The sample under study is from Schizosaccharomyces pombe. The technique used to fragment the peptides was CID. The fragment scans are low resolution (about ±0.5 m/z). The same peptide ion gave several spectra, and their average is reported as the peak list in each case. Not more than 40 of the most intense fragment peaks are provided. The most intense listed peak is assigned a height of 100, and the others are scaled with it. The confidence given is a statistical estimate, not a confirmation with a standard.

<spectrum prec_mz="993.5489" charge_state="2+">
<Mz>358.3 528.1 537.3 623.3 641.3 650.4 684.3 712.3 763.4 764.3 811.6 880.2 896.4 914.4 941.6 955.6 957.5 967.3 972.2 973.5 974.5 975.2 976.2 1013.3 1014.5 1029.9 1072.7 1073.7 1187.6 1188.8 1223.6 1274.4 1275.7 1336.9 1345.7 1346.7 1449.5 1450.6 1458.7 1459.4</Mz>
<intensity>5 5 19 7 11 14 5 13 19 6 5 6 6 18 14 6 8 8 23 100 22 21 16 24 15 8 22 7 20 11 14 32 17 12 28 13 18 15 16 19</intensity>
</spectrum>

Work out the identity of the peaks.
y(4)	537.3
y(5)	650.4
y(6)	763.4
y(8)	973.5
y(9)	1072.7
y(10)	1187.6
y(11)	1274.4
y(12)	1345.7
y(13)	1458.7
b(3)	358.3
b(5)	528.1
b(6)	641.3
b(7)	712.3
b(9)	914.4
b(10)	1013.3
b(12)	1223.6
b(13)	1336.9
y(8)-H2O	955.6
b(6)-H2O	623.3
b(9)-H2O	896.4
a(7)	684.3
y(6) M+1	764.3
y(8) M+1	974.5
y(9) M+1	1073.7
y(12) M+1	1346.7

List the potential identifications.
IEDAVLASDVPILLTNFR - almost certain, 99%

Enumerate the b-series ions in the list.
b3, b5, b6, b7, b9, b10, b12 and b13.

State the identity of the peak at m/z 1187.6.
m/z 1187.6 corresponds to y(10), i.e. the last 10 residues (DVPILLTNFR), charge 1+.

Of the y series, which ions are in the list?
y4, y5, y6, y8, y9, y10, y11, y12 and y13.